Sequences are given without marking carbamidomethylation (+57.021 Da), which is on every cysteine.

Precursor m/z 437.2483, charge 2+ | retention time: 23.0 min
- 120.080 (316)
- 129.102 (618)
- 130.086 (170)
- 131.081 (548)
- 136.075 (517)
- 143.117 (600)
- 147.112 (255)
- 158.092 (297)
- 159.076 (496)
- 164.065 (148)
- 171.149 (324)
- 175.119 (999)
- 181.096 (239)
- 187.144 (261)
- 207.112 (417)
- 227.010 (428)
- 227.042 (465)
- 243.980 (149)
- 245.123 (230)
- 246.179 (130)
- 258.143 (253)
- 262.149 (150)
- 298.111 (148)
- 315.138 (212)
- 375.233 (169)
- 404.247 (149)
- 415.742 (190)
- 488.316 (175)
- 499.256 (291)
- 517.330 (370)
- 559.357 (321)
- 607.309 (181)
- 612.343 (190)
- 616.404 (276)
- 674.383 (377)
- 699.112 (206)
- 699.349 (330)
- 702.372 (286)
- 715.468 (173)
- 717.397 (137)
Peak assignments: 175.119 = y1, 262.149 = y2, 375.233 = y3, 488.316 = y4, 559.357 = y5, 674.383 = y6, 315.138 = b2, 499.256 = b4, 612.343 = b5, 158.092 = y1-NH3, 245.123 = y2-NH3, 298.111 = b2-NH3
What it could be:
#1 (carb)-RDALLSR (90%)
Formula: C35H64N14O12
Matched intensity: 29%
Backbone bonds with an ion: 6 of 6
Protein: Spectrin alpha chain, non-erythrocytic 1 (SPTAN1, Q13813)
Species: Homo sapiens
Neutral mass: 872.482 Da
Residues the ladder does not order: none

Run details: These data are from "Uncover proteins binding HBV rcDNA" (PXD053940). Organism: Homo sapiens. Sample conditions: strain: HepG2-NTCP-K7; material: cell extract; time: 5 min; extract: streptavidin bead pull-down, urea elution. Proteins were cut into peptides with trypsin. For these measurements the instrument was Orbitrap Exploris 480 and fragmentation was done by HCD.